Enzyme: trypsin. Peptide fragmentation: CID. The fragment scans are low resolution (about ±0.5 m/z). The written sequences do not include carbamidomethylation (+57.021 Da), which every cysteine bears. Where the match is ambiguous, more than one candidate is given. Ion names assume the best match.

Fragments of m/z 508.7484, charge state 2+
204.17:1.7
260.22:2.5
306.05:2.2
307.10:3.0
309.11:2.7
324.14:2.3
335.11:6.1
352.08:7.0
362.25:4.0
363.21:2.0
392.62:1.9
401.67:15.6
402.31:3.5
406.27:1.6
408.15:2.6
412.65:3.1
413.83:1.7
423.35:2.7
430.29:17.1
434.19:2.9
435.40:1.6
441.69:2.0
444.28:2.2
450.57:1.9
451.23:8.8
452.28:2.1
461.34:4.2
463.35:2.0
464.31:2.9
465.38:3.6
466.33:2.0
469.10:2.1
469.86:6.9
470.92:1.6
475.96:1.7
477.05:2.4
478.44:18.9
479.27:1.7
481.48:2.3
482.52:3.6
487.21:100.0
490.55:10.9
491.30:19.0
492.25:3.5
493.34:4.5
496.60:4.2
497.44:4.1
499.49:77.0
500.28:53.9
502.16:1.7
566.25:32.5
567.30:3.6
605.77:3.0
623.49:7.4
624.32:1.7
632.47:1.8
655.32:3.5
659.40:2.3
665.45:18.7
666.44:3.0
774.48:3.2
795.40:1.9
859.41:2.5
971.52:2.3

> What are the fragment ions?
204.17 -> y2 +GK | 362.25 -> y4 +GT | 566.25 -> y6 +GF | 665.45 -> y7 +V | 401.67 -> y8++ +H | 859.41 -> y9 +G | 430.29 -> y9++ | 352.08 -> b3 +[Carbamyl]-NGH | 451.23 -> b4 +V | 655.32 -> b6 +GF | 335.11 -> b3-NH3 | 434.19 -> b4-NH3 | 324.14 -> a3 | 423.35 -> a4 | 491.30 -> b5-NH3 or y5-H2O | 499.49 -> precursor-H2O++ | 452.28 -> b4 iso1 | 567.30 -> y6 iso1 | 666.44 -> y7 iso1

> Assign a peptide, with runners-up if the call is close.
[Carbamyl]-NGHVGFGTGK
Match confidence: 85%

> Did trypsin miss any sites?
None present.